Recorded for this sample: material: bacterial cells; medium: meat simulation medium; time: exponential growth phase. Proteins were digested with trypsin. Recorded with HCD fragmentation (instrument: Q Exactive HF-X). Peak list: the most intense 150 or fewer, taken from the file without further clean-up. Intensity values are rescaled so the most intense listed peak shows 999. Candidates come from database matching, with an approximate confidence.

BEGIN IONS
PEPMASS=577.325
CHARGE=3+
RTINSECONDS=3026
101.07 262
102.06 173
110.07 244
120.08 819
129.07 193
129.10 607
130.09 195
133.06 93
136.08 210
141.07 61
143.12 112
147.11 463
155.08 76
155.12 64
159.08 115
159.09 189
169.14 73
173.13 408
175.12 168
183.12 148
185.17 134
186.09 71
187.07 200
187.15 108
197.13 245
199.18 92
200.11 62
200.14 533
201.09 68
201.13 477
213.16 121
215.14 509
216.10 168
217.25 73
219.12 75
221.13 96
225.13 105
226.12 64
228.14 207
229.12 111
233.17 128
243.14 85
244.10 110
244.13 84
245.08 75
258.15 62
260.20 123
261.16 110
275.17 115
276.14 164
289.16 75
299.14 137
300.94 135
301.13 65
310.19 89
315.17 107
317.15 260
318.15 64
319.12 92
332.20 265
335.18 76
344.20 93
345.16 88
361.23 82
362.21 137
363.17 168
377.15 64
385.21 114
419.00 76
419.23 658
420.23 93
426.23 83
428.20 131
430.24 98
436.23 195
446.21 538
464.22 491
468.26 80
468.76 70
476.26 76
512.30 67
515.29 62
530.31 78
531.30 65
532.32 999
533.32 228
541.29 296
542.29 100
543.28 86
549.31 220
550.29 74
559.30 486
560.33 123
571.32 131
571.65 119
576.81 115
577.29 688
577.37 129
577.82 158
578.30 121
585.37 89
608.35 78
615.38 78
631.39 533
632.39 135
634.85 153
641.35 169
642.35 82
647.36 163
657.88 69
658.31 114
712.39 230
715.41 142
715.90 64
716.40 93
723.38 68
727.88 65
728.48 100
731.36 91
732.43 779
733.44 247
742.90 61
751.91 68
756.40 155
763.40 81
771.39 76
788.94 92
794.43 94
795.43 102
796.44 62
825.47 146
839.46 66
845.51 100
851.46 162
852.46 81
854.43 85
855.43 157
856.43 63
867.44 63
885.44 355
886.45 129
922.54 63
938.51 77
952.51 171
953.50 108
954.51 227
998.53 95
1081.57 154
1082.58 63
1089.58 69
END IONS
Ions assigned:
147.11,y_1
275.17,y_2
332.20,y_3
419.23,y_4
532.32,y_5
631.39,y_6
732.43,y_7
845.51,y_8
1089.58,y_10
751.91,y_14++
228.14,b_2
756.40,b_7
885.44,b_8
998.53,b_9
550.29,b_10++
129.10,y_1-H2O
130.09,y_1-NH3
258.15,y_2-NH3
515.29,y_5-NH3
715.41,y_7-NH3
867.44,b_8-H2O
1081.57,b_10-H2O
541.29,b_10-H2O++
647.36,b_12-H2O++
200.14,a_2
315.17,a_3
571.32,precursor-H2O+++
101.07,immonium Q
102.06,immonium E
533.32,y_5 isotope
571.65,precursor-H2O+++ isotope
632.39,y_6 isotope
733.44,y_7 isotope
886.45,b_8 isotope
1082.58,b_10-H2O isotope
Top hit: NLDKAVDELTVISGQK
Certainty: high
Elemental formula: C74H128N20O27; Calculated monoisotopic mass: 1728.9258 Da; Intensity explained: 35%; Bonds covered: 11 of 15; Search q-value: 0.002; Precursor neutral mass: 1728.953 Da